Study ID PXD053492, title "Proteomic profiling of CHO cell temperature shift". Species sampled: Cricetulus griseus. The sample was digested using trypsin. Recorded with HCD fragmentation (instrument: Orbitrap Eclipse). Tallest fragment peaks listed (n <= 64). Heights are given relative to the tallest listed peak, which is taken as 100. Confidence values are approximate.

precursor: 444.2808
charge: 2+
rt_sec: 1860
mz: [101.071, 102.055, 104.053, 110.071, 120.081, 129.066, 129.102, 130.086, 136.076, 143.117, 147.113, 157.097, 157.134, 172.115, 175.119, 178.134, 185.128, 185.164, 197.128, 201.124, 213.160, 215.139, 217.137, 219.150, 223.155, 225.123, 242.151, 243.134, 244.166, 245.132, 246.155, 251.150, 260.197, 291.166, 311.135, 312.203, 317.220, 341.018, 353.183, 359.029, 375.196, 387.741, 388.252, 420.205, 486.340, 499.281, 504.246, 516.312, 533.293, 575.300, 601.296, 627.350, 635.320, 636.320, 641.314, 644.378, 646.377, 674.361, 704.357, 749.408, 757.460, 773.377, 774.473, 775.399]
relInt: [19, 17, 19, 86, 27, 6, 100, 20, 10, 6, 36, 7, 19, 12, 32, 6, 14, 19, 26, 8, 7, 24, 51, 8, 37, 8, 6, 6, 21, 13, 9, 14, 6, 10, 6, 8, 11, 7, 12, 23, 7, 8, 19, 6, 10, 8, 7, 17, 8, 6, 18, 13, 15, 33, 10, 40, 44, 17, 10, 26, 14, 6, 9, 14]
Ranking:
  IKLIEGSK, probability 90%
Modifications: none
Chemical formula: C40H74N10O12
Precursor mass error: -1.9 ppm
Share of listed intensity explained: 23%
Measured neutral mass: 886.547 Da
Assignments: Imm-E 102.055, y1-H2O 129.102, y1-NH3 130.086, y1 147.113, y3 291.166, y7++ 387.741, y4 420.205, y5 533.293, y6 646.377, y7 774.473